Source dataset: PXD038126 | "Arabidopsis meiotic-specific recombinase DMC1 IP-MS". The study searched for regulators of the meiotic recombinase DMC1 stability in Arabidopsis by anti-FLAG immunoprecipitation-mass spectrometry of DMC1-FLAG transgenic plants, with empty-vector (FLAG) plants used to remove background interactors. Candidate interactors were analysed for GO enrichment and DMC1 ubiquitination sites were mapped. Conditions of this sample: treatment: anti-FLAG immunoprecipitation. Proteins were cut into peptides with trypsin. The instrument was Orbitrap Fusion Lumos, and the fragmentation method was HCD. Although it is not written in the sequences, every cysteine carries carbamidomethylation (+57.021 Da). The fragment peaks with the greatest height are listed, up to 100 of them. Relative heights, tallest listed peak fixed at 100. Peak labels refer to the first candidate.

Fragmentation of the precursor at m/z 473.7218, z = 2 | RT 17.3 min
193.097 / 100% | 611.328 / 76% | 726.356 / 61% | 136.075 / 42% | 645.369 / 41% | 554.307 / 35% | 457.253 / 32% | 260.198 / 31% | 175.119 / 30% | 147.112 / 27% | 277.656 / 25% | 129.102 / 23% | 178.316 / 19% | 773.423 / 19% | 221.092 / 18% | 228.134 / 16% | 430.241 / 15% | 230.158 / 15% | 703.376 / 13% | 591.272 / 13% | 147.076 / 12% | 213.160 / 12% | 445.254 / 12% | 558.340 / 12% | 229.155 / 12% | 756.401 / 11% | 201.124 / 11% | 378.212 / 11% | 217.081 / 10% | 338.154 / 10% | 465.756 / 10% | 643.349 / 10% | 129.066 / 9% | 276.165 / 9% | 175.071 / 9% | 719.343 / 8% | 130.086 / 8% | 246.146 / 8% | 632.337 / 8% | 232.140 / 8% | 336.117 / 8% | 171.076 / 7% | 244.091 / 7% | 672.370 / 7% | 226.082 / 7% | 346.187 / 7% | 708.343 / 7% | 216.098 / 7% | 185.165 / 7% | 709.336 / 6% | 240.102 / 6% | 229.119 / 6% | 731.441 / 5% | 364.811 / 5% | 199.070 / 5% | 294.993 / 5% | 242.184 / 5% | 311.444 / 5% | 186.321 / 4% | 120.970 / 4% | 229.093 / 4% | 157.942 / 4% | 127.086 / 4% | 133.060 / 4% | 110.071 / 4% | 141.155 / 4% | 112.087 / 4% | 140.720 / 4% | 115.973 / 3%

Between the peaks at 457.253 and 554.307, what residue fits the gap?
A residue mass of 97.053, that of proline (P), matches the observed gap of 97.054.

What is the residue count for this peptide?
Number of residues: 9.

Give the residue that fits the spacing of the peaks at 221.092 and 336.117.
The distance between the peaks is 115.025, which fits the residue mass of aspartate (D), 115.027.

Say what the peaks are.
175.119: y_1 +R
232.140: y_2 +G
457.253: y_4 +PQ
554.307: y_5 +P
277.656: y_5^2+
611.328: y_6 +G
726.356: y_7 +D
221.092: b_2 +GY
336.117: b_3 +D
708.343: y_7-H2O
709.336: y_7-NH3
193.097: a_2
112.087: immonium R-NH3
136.075: immonium Y

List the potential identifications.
{"GYDGPPQGR": 0.99}

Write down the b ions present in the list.
b2 and b3.

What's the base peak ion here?
The peak at m/z 193.097 comes from a_2, that is, the first 2 residues (GY), charge 1+, minus CO.

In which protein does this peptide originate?
T4O12.22 (Q9LQR7), residues 286 to 294; number of other genes with the same peptide: 2.